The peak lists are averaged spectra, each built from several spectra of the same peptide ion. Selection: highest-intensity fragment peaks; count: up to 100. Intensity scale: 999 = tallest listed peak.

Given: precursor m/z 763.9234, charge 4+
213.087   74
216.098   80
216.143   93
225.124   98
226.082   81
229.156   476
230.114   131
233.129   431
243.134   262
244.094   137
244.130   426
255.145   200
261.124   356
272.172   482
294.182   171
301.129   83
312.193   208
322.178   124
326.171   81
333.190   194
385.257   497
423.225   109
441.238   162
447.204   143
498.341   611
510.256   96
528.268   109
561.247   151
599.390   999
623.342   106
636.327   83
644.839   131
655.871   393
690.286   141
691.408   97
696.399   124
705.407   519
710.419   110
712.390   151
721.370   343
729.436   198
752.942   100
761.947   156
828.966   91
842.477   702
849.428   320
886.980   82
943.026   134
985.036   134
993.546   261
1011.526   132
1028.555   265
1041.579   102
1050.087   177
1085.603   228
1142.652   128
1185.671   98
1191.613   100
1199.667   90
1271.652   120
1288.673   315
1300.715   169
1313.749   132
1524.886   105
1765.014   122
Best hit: ELPLTESLALTIDRVIPYWNETILPR
Match probability: 99%
PTMs: none
Chemical formula: C141H226N34O41
Theoretical neutral mass: 3051.6645 Da
Matched intensity: 64%
Protein match: 2,3-bisphosphoglycerate-dependent phosphoglycerate mutase (gpmA, P62707)
Location: 147-172
Protein's organism: Escherichia coli
Order not shown by the fragments: E1-L2, P3-L4, T5-E6, S7-L8, I12-D13, R14-I16, N20-E21, P25-R26
Peak labels: 216.098 is internal NE-CO, 225.124 is b2-H2O, 226.082 is internal NE-H2O, 233.129 is internal PY-CO, 243.134 is b2, 244.094 is internal NE, 255.145 is y2-NH3, 261.124 is internal PY, 272.172 is y2, 301.129 is internal WN, 312.193 is a3, 322.178 is b3-H2O, 385.257 is y3, 441.238 is internal PLTE, 447.204 is internal PYW, 498.341 is y4, 528.268 is internal PLTES, 561.247 is internal PYWN, 599.390 is y5, 636.327 is y10-NH3++, 644.839 is y10++, 690.286 is internal PYWNE, 710.419 is y6-H2O, 828.966 is y13++, 842.477 is y7, 943.026 is y15++, 985.036 is y16-NH3++, 993.546 is y16++, 1011.526 is y8-NH3, 1028.555 is y8, 1041.579 is y17-NH3++, 1050.087 is y17++, 1085.603 is y18++, 1185.671 is y20++, 1191.613 is y9, 1271.652 is y10-NH3, 1288.673 is y10, 1300.715 is y22++, 1765.014 is b16

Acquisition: The sample was taken from Escherichia coli. Fragmentation was done with HCD.